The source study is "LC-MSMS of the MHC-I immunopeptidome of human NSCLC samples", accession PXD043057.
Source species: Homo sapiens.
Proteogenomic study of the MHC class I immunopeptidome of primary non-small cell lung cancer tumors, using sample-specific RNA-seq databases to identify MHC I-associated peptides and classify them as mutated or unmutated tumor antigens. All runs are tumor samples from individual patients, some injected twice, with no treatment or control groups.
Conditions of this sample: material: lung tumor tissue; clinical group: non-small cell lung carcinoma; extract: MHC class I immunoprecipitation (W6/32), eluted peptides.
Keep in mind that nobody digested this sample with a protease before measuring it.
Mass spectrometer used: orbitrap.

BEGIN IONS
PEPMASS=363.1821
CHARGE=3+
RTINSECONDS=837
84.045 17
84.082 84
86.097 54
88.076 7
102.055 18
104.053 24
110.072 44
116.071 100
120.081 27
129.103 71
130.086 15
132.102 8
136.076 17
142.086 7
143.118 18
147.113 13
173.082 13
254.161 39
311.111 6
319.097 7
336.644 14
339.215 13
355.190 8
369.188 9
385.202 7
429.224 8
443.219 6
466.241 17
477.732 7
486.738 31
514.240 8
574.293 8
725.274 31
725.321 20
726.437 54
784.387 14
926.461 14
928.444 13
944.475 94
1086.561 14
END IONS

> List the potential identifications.
RPMENRTSP
Reliability: 99%

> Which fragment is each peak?
116.071 → y1
574.293 → y5
254.161 → b2
385.202 → b3
514.240 → b4
784.387 → b6
443.219 → b7^2
486.738 → b8^2
477.732 → b8-H2O^2
84.045 → imm. E-H2O
102.055 → imm. E
104.053 → imm. M

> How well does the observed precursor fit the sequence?
The calculated m/z is 363.1820, so the error is +0.4 ppm.

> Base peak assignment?
The ion observed at m/z 116.071 is y1. It represents the last residue (P), charge 1+.

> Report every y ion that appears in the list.
y1 and y5.

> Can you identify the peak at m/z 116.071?
Peak at m/z 116.071, assigned y1: the last residue (P), charge 1+.